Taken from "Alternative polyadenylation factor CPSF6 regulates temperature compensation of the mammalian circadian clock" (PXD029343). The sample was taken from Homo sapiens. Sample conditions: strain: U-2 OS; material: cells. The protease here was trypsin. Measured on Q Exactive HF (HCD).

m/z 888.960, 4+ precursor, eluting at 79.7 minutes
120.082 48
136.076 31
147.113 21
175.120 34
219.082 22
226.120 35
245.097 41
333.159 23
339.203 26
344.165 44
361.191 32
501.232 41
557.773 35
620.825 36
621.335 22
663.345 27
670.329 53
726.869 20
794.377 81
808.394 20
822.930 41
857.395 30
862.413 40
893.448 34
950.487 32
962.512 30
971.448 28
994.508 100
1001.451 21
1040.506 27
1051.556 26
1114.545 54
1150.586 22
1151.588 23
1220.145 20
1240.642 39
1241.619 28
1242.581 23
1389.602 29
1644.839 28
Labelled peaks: 147.113 [y1 +K]; 893.448 [y8]; 950.487 [y9 +G]; 1644.839 [y16]; 822.930 [y16²⁺]; 994.508 [y19²⁺ +PM(ox)V]; 663.345 [y19³⁺]; 1220.145 [y24²⁺]; 245.097 [b2 +M(ox)P]; 1001.451 [b8]; 501.232 [b8²⁺]; 1114.545 [b9 +L]; 557.773 [b9²⁺]; 670.329 [b12²⁺ +PAG]; 726.869 [b13²⁺ +I]; 962.512 [y19-CH4SO²⁺]; 226.120 [int(PAG)]; 339.203 [int(QLP)]; 344.165 [int(PM(ox)V)]; 136.076 [Imm-Y]
Peptide call: M(ox)PYLSHQQLPAGILPM(ox)VPEVAQAVGVSQGHHTK
Estimated confidence: 90%
Modifications: oxidation on M1 and oxidation on M16 | Molecular formula: C157H250N44O46S2 | Intensity explained: 54% | Bonds covered: 10 of 32 | Observed mass: 3551.811 Da | Order not shown by the fragments: M1-P2, Y3-Q8, P10-G12, P15-V17, P18-V24, V26-T32